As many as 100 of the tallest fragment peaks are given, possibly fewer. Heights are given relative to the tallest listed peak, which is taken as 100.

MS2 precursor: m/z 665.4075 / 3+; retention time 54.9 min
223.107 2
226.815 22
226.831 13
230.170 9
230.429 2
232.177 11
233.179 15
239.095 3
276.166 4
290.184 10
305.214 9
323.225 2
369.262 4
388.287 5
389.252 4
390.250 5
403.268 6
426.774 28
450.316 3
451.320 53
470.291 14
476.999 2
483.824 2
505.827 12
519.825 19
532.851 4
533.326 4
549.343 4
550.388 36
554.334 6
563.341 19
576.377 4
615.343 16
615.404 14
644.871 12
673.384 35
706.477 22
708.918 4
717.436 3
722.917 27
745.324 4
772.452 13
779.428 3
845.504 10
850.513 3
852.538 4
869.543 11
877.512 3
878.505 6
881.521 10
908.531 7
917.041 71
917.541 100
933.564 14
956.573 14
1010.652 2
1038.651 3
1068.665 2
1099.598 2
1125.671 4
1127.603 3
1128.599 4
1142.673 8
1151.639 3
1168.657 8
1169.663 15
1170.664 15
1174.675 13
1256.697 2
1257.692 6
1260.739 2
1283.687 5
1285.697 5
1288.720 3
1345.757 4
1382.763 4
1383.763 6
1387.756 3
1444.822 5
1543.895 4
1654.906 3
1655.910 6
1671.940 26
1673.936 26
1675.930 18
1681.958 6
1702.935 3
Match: [+304.2071]-K[+304.2071]DSVSYGVVK[+304.2071], secure, 99%
Cleavages seen: 9 of 9
Precursor neutral mass: 1993.201 Da
Labelled peaks: 305.214 = tag ion | 369.262 = b1^2+ | 426.774 = b2^2+ | 451.320 = y1 | 470.291 = b3^2+ | 519.825 = b4^2+ | 550.388 = y2 | 554.334 = b5-18^2+ | 563.341 = b5^2+ | 644.871 = b6^2+ | 673.384 = b7^2+ | 706.477 = y4 | 722.917 = b8^2+ | 772.452 = b9^2+ | 852.538 = b2 | 869.543 = y5 | 956.573 = y6 | 1010.652 = a4 | 1038.651 = b4 | 1125.671 = b5 | 1142.673 = y8 | 1257.692 = y9 | 1345.757 = b7 | 1444.822 = b8 | 1543.895 = b9

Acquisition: Protein cleavage by trypsin. Instrument of acquisition: Orbitrap Fusion Lumos.